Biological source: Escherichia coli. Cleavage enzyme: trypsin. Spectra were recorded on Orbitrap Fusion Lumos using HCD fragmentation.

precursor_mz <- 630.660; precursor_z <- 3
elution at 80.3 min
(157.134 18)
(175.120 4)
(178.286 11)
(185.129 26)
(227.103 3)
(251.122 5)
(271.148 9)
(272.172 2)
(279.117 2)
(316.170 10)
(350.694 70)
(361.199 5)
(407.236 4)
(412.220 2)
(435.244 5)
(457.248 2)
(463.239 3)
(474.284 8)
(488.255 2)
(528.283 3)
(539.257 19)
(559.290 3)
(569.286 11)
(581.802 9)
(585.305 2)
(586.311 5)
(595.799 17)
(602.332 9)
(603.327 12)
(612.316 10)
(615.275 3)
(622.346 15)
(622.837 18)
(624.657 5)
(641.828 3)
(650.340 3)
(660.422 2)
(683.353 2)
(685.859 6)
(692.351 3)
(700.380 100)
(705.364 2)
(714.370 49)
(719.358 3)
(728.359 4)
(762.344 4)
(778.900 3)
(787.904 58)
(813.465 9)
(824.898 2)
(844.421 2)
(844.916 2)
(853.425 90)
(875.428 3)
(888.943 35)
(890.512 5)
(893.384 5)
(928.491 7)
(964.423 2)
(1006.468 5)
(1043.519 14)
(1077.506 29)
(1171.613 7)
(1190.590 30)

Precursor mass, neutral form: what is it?
Applying (m/z − 1.00728) × 3 yields 1888.958 Da.

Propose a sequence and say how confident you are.
LAMFGAQKDDLPEIWR - 0.99

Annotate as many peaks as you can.
a(2) = 157.134; y(1) = 175.120; b(2) = 185.129; internal-PE = 227.103; internal-MF-CO = 251.122; internal-MF = 279.117; b(3) = 316.170; y(5) 2+ = 350.694; y(2) = 361.199; y(6) 2+ = 407.236; a(4) = 435.244; b(4) = 463.239; y(3) = 474.284; b(10) 2+ = 539.257; y(14) 3+ = 569.286; y(9) 2+ = 586.311; b(11) 2+ = 595.799; y(4) = 603.327; prec-H2O 3+ = 624.657; y(10)-NH3 2+ = 641.828; y(10) 2+ = 650.340; y(5)-NH3 = 683.353; y(11) 2+ = 685.859; y(5) = 700.380; y(12)-H2O 2+ = 705.364; y(12) 2+ = 714.370; b(7) = 719.358; y(13)-H2O 2+ = 778.900; y(13) 2+ = 787.904; y(6) = 813.465; y(14)-H2O 2+ = 844.421; y(14)-NH3 2+ = 844.916; y(14) 2+ = 853.425; y(15) 2+ = 888.943; y(7) = 928.491; y(8) = 1043.519; b(10) = 1077.506; y(9) = 1171.613; b(11) = 1190.590